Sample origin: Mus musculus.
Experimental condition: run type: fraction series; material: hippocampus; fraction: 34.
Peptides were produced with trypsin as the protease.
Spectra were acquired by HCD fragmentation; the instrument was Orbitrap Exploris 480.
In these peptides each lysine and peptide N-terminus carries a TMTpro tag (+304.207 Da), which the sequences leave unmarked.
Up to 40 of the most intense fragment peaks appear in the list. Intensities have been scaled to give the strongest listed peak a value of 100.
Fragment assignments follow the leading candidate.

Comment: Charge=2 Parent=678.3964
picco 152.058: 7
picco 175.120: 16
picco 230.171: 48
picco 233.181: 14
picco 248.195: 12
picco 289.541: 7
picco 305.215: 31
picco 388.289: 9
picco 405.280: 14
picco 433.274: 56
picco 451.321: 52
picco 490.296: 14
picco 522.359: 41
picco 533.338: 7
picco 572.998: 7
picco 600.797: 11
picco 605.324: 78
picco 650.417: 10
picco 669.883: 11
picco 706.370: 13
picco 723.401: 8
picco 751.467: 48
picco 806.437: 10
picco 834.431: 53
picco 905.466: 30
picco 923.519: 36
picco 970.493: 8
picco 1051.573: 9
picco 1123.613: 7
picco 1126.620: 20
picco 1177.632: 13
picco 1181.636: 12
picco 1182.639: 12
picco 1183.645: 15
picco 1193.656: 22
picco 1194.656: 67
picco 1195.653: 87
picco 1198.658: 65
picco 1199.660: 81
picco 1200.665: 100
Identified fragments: 605.324 b3; 433.274 b1; 834.431 b5; 451.321 y1; 751.467 y4; 522.359 y2; 923.519 y6; 305.215 cleaved tag; 905.466 b6; 490.296 b2; 405.280 a1; 706.370 b4; 669.883 prec-NH3²⁺; 650.417 y3; 806.437 a5
Plausible peptides:
1) QGDTQAK | high
Modified residues: only the fixed ones; Elemental formula: C45[13C]14H100N12[15N]4O19; Monoisotopic mass: 1354.7702 Da; Precursor error: +6.0 ppm; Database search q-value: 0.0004; Source protein: Hepatocyte growth factor-regulated tyrosine kinase substrate (Hgs, Q99LI8); Residues: 37-43; Residues whose order the peaks leave open: none